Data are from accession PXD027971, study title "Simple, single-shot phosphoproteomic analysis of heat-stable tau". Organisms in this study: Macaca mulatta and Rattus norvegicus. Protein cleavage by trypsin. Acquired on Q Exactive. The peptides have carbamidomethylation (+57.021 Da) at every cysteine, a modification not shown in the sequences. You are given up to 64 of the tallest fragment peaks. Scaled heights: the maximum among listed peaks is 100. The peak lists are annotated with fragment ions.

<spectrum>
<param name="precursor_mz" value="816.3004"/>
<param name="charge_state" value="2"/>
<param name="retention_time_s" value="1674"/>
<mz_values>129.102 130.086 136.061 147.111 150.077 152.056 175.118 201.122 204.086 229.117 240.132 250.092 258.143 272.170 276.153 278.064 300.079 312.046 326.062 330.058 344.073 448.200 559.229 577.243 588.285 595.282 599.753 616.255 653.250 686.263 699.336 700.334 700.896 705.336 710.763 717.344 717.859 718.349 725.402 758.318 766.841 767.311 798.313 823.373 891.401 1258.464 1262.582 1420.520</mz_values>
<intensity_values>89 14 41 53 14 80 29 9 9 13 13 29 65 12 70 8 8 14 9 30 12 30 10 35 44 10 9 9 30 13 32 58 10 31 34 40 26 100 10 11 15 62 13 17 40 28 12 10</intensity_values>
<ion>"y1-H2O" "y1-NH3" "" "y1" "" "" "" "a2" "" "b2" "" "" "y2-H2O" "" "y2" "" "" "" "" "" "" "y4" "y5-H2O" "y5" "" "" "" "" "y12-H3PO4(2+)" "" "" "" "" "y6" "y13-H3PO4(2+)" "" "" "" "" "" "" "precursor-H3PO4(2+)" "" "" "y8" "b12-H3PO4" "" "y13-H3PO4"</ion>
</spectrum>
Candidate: IDS[Phospho]DDDGEKEGDEK
Estimated probability: 0.99
PTMs: phosphorylation on S3; Precursor error: -1.3 ppm; Matched intensity: 46%; Bonds covered: 7 of 13; Source protein: Protein IWS1 homolog (Iws1, Q3SWT4)